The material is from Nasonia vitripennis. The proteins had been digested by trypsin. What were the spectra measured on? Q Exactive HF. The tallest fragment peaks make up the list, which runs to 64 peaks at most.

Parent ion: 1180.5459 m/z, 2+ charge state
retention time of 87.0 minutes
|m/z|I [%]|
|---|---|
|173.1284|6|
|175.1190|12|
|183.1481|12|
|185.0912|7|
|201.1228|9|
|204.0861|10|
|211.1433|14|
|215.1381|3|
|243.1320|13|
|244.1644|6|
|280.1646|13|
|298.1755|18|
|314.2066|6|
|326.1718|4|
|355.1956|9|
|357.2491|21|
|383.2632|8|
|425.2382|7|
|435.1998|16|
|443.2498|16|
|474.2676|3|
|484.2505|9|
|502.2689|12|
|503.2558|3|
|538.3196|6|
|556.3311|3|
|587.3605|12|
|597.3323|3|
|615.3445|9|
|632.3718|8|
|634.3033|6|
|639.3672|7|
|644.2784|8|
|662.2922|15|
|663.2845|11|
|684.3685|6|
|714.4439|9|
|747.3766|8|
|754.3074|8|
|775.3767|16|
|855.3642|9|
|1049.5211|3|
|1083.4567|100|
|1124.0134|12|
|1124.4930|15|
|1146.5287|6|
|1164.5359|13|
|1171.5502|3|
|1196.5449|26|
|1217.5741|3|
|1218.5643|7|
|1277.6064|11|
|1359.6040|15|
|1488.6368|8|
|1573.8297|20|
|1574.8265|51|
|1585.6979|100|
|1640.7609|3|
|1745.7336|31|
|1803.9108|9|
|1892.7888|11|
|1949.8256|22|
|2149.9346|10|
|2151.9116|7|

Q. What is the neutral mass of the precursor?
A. Using (m/z − 1.00728) × 2, the mass is 2359.077 Da.

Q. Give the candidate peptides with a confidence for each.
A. IPSLGFC[Carbamidomethyl]PEYLPMTGFDMER, confident, 99%

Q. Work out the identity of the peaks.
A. 1585.6979 (y13) | 1083.4567 (y9) | 1745.7336 (y14) | 1196.5449 (y10) | 1949.8256 (y16) | 298.1755 (b3) | 775.3767 (b7) | 435.1998 (y3) | 662.2922 (PSLGFC[Carbamidomethyl] internal) | 1359.6040 (y11) | 211.1433 (b2) | 280.1646 (b3-H2O) | 1164.5359 (b10) | 1124.0134 (y19(2+)) | 175.1190 (y1) | 183.1481 (a2) | 1277.6064 (b11) | 1892.7888 (y15) | 2149.9346 (y18) | 855.3642 (y7) | 201.1228 (SL internal) | 355.1956 (PSLG internal) | 615.3445 (b6) | 754.3074 (y6) | 1488.6368 (y12) | 185.0912 (PS internal) | 1146.5287 (b10-H2O) | 173.1284 (SL-CO internal) | 597.3323 (b6-H2O) | 1171.5502 (parent-H2O(2+))

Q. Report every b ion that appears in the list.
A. b2, b3, b6, b7, b10 and b11.

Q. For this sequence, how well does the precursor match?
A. Taking 1180.5416 as the calculated m/z, the error equals +3.6 ppm.